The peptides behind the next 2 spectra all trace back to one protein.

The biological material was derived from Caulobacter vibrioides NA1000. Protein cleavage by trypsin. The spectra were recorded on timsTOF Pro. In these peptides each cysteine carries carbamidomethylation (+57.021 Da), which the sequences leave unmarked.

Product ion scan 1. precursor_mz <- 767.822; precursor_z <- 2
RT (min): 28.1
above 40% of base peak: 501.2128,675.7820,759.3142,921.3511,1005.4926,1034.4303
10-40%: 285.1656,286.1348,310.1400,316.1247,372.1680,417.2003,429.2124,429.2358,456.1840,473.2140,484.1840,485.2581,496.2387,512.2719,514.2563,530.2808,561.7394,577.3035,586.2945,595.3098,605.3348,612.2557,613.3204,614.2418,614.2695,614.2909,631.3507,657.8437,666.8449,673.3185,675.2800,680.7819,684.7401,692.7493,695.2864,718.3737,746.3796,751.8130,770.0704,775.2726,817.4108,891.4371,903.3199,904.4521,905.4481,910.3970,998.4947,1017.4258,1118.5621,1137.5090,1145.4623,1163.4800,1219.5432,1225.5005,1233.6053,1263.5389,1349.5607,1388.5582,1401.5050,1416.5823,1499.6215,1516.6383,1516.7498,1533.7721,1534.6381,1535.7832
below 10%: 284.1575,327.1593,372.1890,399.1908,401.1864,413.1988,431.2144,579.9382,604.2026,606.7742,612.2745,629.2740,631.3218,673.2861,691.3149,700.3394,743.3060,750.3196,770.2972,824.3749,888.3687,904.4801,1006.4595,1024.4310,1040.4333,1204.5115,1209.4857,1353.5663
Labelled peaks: 310.1400 = y(2)+, 372.1680 = b(3)+, 429.2124 = internal-WEI, 473.2140 = a(4)+, 484.1840 = b(4)-NH3+, 501.2128 = b(4)+, 586.2945 = a(5)+, 614.2909 = b(5)+, 675.2800 = y(10)++, 675.7820 = y(10)++ 13C, 743.3060 = y(6)-H2O+, 759.3142 = prec-NH3++, 921.3511 = y(7)+, 1017.4258 = y(8)-NH3+, 1034.4303 = y(8)+, 1040.4333 = b(8)+, 1145.4623 = y(9)-H2O+, 1163.4800 = y(9)+, 1225.5005 = b(10)+, 1349.5607 = y(10)+, 1388.5582 = b(11)+, 1534.6381 = prec+
Assignment: GQWEICEHANYQ
ID confidence: almost certain

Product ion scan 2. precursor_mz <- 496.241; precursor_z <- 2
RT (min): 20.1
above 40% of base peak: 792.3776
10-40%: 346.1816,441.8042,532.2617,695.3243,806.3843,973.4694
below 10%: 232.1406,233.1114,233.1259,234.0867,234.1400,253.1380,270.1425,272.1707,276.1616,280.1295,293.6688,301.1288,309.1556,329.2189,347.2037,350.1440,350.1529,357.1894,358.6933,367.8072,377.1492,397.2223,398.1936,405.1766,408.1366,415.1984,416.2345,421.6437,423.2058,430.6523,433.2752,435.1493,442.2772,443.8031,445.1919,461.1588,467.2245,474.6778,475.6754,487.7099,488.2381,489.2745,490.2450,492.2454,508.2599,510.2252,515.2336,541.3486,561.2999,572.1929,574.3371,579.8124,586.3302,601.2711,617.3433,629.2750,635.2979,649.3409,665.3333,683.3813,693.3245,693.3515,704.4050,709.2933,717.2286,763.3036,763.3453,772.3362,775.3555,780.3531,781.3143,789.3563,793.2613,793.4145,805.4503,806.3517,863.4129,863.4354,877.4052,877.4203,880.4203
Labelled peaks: 232.1406 = y(2)+, 280.1295 = b(3)-NH3+, 301.1288 = internal-WN, 346.1816 = y(3)+, 515.2336 = y(4)-NH3+, 532.2617 = y(4)+, 629.2750 = b(5)-NH3+, 695.3243 = y(5)+, 775.3555 = y(6)-NH3+, 792.3776 = y(6)+, 863.4129 = y(7)+
Assignment: QAPYWNGR
ID confidence: almost certain

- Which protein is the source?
  Beta/gamma crystallin family protein (CCNA_01076, A0A0H3C6F3).

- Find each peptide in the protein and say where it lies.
  QAPYWNGR (27-34), GQWEICEHANYQ (164-175).

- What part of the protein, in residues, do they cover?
  Coverage by residue: 20 of 203 (10%).